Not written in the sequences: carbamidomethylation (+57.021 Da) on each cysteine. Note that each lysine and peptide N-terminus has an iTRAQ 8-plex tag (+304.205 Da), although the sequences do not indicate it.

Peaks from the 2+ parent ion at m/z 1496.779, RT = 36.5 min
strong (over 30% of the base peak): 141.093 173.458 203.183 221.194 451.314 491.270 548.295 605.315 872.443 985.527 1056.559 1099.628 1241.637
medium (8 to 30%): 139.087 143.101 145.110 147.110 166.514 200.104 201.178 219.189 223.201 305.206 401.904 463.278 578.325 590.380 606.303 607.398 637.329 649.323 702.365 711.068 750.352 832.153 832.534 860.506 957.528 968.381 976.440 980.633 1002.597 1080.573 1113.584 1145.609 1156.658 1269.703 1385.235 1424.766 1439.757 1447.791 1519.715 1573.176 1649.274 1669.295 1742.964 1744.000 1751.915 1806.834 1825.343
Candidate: GEGGPP(ox)GIAGQP(ox)GGTGPP(ox)GPP(ox)GPQGVK
Confidence in the match: low
Close rivals: GEGGPP(ox)GIAGQPGGTGP(ox)P(ox)GPP(ox)GPQGVK (very low)
Precursor neutral mass: 2991.543 Da
Fragment matches for the leading candidate:
y1 451.314
a2 463.278
b2 491.270
b3 548.295
y3-NH3 590.380
b4 605.315
y3 607.398
b5 702.365
y5 832.534
b7 872.443
a8 957.528
b8 985.527
y7 1002.597
b9 1056.559
y21-H2O^2+ 1080.573
y8 1099.628
b10 1113.584
y9 1156.658
b11 1241.637
y10 1269.703
y16 1751.915

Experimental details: Taxon: Sus scrofa domesticus. Sample details: run type: fraction series; strain: Duroc x Landrace x Large White crossbred; material: longissimus dorsi skeletal muscle; multiplexed diets: control (1.31% lysine), lysine deficiency (0.83% lysine), lysine rescue, pooled reference; fraction: 12. The protease used was trypsin. Instrument: Orbitrap Fusion; fragmentation: HCD.